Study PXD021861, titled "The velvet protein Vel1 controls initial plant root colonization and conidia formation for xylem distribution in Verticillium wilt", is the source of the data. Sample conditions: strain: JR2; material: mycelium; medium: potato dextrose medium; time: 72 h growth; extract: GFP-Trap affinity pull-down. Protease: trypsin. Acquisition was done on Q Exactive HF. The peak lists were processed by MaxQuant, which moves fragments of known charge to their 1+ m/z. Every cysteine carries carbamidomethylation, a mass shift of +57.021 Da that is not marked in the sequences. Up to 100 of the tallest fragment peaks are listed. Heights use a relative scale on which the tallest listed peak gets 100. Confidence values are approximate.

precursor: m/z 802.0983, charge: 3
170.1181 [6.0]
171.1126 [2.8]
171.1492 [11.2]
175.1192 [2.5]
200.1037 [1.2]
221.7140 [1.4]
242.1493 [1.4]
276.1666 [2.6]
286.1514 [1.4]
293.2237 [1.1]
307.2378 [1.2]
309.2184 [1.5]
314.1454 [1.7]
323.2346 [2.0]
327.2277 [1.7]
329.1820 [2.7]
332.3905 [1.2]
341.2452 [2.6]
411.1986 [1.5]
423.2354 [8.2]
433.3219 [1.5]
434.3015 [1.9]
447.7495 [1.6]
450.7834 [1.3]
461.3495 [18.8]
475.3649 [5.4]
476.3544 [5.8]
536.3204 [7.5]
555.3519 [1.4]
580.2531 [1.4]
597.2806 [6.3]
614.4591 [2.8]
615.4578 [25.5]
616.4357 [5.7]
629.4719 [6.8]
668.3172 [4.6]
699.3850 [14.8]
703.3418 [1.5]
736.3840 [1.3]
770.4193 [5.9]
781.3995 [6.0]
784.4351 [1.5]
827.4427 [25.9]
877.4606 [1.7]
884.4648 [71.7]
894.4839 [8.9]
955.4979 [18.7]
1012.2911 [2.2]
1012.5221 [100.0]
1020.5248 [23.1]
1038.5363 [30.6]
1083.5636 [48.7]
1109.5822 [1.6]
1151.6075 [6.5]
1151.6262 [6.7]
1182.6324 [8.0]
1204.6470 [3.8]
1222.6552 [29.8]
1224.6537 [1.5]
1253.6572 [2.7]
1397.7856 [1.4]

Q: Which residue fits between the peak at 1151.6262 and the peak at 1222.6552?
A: The match is alanine (A): gap 71.0290, residue mass 71.0371.

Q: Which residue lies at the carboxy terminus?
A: Arginine, i.e. R.

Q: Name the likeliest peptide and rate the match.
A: AAGPNWALLSGLAVAGAGGAYLFTR
Confidence: secure, 99%

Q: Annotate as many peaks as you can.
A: {"internal-GL": 171.1126, "y1+": 175.1192, "b3+": 200.1037, "internal-GLA": 242.1493, "y2+": 276.1666, "internal-SGLA": 329.1820, "b5+": 411.1986, "y3+": 423.2354, "y4+": 536.3204, "b6-NH3+": 580.2531, "b6+": 597.2806, "b7+": 668.3172, "y5+": 699.3850, "y6+": 770.4193, "b8+": 781.3995, "y7+": 827.4427, "b9-NH3+": 877.4606, "y8+": 884.4648, "b9+": 894.4839, "y9+": 955.4979, "y10+": 1012.5221, "b11-H2O+": 1020.5248, "b11+": 1038.5363, "y11+": 1083.5636, "b12+": 1151.6262, "y12+": 1182.6324, "b13-H2O+": 1204.6470, "b13+": 1222.6552, "y13+": 1253.6572}

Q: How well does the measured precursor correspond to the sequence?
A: With a calculated m/z of 802.0972, the error comes to +1.3 ppm.

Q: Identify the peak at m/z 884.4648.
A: The signal at m/z 884.4648 corresponds to y8+, namely the last 8 residues (GGAYLFTR), charge 1+.

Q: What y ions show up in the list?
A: y1, y2, y3, y4, y5, y6, y7, y8, y9, y10, y11, y12 and y13.